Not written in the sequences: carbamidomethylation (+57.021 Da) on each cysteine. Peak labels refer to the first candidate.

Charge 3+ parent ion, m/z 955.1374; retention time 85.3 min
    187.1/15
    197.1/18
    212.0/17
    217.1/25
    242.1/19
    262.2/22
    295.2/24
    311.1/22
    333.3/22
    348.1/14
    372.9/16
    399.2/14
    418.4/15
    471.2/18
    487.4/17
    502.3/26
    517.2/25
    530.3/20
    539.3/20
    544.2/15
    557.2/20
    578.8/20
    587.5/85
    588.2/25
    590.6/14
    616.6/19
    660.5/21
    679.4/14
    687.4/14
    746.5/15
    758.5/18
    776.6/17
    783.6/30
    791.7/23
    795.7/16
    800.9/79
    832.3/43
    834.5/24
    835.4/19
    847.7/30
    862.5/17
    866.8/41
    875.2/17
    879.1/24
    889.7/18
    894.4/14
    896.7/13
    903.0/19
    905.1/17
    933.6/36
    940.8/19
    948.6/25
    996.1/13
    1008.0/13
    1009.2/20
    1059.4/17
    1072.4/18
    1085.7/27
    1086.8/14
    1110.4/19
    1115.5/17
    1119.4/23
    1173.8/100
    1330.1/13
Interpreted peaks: 262.2 y2 +DK | 333.3 y3 +A | 517.2 y5 +AL | 746.5 y8 +SAA | 847.7 y9 +T | 948.6 y10 +T | 1173.8 y12 +PQ | 587.5 y12 2+ | 800.9 y16 2+ | 242.1 b3 +AAV | 487.4 b6 +MGG | 687.4 b8 +VT | 758.5 b9 +A | 894.4 b18 2+ | 1009.2 b20 2+ +QT
Top candidate: AAVMGGVTAVFEMPNTNPQTTSAAALADK
How sure: 99%
Modifications: none | Elemental formula: C122H199N33O42S2 | Backbone bonds with an ion: 13 of 28 | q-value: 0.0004 | Neutral mass: 2862.390 Da

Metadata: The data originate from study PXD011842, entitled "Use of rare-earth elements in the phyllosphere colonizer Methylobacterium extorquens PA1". Organism(s): Methylorubrum extorquens PA1. Recorded for this sample: strain: PA1; material: bacterial cells. Enzyme used for proteolysis: trypsin. The measurements used Orbitrap Fusion as the mass spectrometer and HCD for fragmentation. The fragment scans are low resolution (about ±0.5 m/z).